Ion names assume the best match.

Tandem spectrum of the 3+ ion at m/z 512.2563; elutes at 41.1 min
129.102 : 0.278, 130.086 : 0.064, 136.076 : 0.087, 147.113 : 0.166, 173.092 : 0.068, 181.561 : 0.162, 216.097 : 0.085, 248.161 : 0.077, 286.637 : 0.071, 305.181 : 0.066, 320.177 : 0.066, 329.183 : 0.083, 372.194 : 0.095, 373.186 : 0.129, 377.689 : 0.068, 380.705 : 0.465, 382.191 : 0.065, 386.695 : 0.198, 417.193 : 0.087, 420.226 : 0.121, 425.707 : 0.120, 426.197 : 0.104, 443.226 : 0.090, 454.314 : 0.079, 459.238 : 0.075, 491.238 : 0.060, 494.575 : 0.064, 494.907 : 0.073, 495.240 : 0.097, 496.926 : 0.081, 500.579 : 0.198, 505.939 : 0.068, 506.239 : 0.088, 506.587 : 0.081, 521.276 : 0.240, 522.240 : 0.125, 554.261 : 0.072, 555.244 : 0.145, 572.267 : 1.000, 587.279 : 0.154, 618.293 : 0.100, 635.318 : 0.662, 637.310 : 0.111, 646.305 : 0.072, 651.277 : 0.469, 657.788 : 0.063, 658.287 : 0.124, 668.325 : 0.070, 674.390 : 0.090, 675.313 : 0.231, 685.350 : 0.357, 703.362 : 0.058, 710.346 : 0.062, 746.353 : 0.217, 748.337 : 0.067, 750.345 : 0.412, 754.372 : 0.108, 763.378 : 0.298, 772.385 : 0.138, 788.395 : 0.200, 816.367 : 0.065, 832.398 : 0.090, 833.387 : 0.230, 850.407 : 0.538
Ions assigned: 129.10 = y1-H2O, 130.09 = y1-NH3, 147.11 = y1, 216.10 = int SQ, 286.64 = b5 2+, 329.18 = int LSQ, 373.19 = y6-H2O 2+, 377.69 = b7-H2O 2+, 382.19 = y6 2+, 386.70 = b7 2+, 417.19 = y7-NH3 2+, 420.23 = y3, 425.71 = y7 2+, 426.20 = b4-NH3, 443.23 = b4, 521.28 = y4, 554.26 = b5-H2O, 555.24 = b5-NH3, 572.27 = b5, 618.29 = y5-NH3, 635.32 = y5, 637.31 = y11-H2O 2+, 668.33 = b6-NH3, 685.35 = b6, 746.35 = y6-NH3, 754.37 = b7-H2O, 763.38 = y6, 772.39 = b7, 832.40 = y7-H2O, 833.39 = y7-NH3, 850.41 = y7
Plausible peptides:
* KDAQELSQNTC(+57.02)IK (confidence 99%)
Formula: C62H107N19O24S
Precursor error: +0.9 ppm
Intensity explained: 59%
Cleavages seen: 8 of 12
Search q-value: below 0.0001
Protein: Nucleolar RNA helicase 2 (Ddx21, Q9JIK5)
Protein's organism: Mus musculus
Measured neutral mass: 1533.747 Da
Order taken from the database: K1-Q4, C11-I12
Probably co-isolated: VKEGM(+15.99)NIVEAM(+15.99)ER/3 at m/z 513.25, with 651.28 = y5, 675.31 = b6, 750.35 = y6, 788.40 = b7

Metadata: Species of origin: Mus musculus. Conditions of this sample: strain: immortalized bone-marrow-derived macrophages (iBMDM); material: cells; genotype: wild type; treatment: Pam3CSK4 priming then transfected Kdo2-lipid A (double stimulation); time: 6 h priming then 24 h transfection. Protease used: trypsin. Which instrument and fragmentation? LTQ Orbitrap Elite and HCD.